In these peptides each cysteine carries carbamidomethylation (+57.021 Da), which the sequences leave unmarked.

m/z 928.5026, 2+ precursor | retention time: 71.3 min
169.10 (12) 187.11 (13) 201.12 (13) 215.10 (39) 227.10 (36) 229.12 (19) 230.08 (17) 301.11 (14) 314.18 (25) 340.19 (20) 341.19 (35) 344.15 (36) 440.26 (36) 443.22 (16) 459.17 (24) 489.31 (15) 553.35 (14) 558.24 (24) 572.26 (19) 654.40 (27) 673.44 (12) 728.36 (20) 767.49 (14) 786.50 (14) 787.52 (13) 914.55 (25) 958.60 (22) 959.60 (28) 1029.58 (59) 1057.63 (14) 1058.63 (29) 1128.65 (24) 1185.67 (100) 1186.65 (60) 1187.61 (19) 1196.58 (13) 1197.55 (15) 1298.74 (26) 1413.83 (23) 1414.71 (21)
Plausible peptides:
1. VDVEDLGVDFLTIVGHK [99%]
Error: +9.6 ppm; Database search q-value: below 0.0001; Source protein: Selenocysteine lyase (SCLY, Q96I15); Location: 243-259; Organism: Homo sapiens; Residues the ladder does not order: V1-D2, G15-K17
Ion assignments: a_2 = 187.11, internal VE-CO = 201.12, b_2 = 215.10, internal VE = 229.12, b_3 = 314.18, y_3 = 341.19, internal DVE = 344.15, y_4 = 440.26, b_4 = 443.22, y_5 = 553.35, b_5 = 558.24, y_6 = 654.40, b_7 = 728.36, y_7 = 767.49, y_8 = 914.55, y_9 = 1029.58, y_10 = 1128.65, y_11 = 1185.67, y_12 = 1298.74

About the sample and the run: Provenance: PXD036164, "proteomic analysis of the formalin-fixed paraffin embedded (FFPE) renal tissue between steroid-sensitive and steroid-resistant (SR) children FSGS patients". Organism: Homo sapiens. Experimental condition: material: kidney biopsy, formalin-fixed paraffin-embedded; clinical group: focal segmental glomerulosclerosis (children). Enzyme used for proteolysis: trypsin. The spectra come from Q Exactive HF, and fragmentation was by HCD.